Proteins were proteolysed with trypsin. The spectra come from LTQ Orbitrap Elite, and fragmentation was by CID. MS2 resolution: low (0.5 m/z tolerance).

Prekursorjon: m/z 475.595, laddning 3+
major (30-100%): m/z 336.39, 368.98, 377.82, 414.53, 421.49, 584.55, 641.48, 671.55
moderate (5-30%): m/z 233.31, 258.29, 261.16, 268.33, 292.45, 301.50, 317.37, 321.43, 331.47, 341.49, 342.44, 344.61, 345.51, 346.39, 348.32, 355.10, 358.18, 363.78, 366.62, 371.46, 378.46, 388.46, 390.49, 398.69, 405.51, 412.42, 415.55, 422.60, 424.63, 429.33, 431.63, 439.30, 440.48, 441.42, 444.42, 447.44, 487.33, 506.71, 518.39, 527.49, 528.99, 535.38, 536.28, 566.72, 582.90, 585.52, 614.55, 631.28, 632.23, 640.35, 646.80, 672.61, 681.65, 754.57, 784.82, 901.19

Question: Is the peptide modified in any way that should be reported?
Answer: No, nothing to report.

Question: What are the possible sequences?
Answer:
1) GDKGEPGLSGLPGLK (confidence 0.99)

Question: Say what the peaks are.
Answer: 317.37 (y3) | 321.43 (b7++) | 336.39 (y7++) | 368.98 (b8-H2O++) | 377.82 (b8++) | 414.53 (y4) | 415.55 (y4 isotope) | 421.49 (b9++ or y9++) | 487.33 (b5) | 506.71 (b11++) | 527.49 (y5) | 584.55 (y6) | 585.52 (y6 isotope) | 641.48 (b7) | 671.55 (y7) | 672.61 (y7 isotope) | 754.57 (b8) | 784.82 (y8)

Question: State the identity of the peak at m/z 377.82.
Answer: m/z 377.82 is b8++: the first 8 residues (GDKGEPGL), charge 2+.

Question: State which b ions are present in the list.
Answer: b5, b7, b8 and b11.

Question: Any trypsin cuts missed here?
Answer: The sequence shows 1: after K3.